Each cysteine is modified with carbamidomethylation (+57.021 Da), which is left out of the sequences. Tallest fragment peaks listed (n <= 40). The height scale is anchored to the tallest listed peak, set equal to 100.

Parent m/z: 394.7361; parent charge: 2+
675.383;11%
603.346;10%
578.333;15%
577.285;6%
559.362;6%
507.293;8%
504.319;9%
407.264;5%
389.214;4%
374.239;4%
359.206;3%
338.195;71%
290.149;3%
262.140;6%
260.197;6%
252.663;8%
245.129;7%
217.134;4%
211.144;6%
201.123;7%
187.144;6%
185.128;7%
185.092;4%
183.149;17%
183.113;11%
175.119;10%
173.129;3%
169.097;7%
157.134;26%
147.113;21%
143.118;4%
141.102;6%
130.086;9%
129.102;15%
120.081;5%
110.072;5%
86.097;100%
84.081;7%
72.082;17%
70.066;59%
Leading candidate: LPAAFAAK
Chance of being right: 95%
Mods: none
Formula: C38H61N9O9
Theoretical neutral mass: 787.4592 Da
Error: -2.0 ppm
Bonds covered: 4 of 7
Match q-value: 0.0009
Residues whose order the peaks leave open: A4-A7
What each peak is: {"147.113": "y1", "507.293": "y5", "578.333": "y6", "675.383": "y7", "338.195": "y7++", "211.144": "b2", "129.102": "y1-H2O", "130.086": "y1-NH3", "201.123": "y2-NH3", "183.149": "a2", "141.102": "internal PA-CO", "169.097": "internal PA", "290.149": "internal AAF", "70.066": "imm P", "84.081": "imm K-NH3", "86.097": "imm L/I", "120.081": "imm F"}

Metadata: Source organism: Methylocystis hydrogenophila. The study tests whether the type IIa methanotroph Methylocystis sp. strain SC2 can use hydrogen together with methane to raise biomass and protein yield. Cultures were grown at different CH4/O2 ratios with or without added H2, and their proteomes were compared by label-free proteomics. Conditions of this sample: strain: SC2; material: cells. Enzyme: trypsin. Analysis was carried out on Q Exactive.